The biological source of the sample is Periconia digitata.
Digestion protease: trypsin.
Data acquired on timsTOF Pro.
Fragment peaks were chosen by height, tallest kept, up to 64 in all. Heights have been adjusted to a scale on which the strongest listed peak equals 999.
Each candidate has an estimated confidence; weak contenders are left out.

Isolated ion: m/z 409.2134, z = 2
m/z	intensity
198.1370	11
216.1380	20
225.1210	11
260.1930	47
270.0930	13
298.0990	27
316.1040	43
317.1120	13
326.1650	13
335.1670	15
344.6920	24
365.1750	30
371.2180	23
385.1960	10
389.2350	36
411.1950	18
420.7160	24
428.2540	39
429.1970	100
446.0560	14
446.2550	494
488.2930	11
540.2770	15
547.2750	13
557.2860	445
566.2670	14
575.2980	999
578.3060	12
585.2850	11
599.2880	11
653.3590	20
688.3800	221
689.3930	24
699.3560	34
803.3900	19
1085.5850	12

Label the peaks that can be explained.
b2-H2O 225.1210, y2 260.1930, y6++ 344.6920, y3 389.2350, b4 429.1970, y4 446.2550, y5-H2O 557.2860, y5 575.2980, y6 688.3800

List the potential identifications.
ELEGELK
Probability: 0.99